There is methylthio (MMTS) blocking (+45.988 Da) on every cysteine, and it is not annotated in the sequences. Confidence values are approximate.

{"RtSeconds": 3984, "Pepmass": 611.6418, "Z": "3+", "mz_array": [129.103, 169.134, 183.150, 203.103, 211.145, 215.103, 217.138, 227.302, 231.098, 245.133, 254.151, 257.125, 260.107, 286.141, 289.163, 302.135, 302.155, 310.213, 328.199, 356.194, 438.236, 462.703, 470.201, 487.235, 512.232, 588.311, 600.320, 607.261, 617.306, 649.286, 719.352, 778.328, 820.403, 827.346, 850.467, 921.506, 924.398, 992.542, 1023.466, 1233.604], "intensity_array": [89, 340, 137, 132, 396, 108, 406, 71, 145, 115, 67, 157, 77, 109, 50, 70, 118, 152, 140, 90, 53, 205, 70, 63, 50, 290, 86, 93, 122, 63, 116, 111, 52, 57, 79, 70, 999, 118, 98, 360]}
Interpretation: IMGAAGVPLVPGYHGHEQ - 90%
Monoisotopic mass: 1831.9039 Da
Explained intensity: 63%
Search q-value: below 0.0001
Measured neutral mass: 1831.904 Da
Cleavage: one end was not made by the enzyme
Order taken from the database: I1-M2, A4-V7, P8-L9, G12-Y13, G15-Q18
Marked peaks: {"y(8)": 924.40, "a(2)": 217.14, "int(PL)": 211.15, "y(11)": 1233.60, "y(8)^2": 462.70, "int(GAAG)": 257.13, "int(VPL)": 310.21, "int(PL-28)": 183.15, "y(11)^2": 617.31, "b(3)": 302.16, "b(2)": 245.13, "y(9)": 1023.47, "y(5)": 607.26, "b(7)": 600.32, "int(MGA)": 260.11, "y(4)": 470.20, "int(GVP)": 254.15, "int(PGYHGH)": 649.29, "y(7)": 827.35, "y(9)^2": 512.23}

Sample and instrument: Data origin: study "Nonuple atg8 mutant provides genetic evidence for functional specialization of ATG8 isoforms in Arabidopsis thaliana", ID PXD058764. Organism of origin: Arabidopsis thaliana. Sample conditions: strain: Col-0; material: seedlings, 7-day-old; extract: streptavidin pull-down of biotinylated proteins, on-bead trypsin digest. Enzyme: trypsin. The instrument in this experiment was Orbitrap Exploris 480; ions were fragmented by HCD.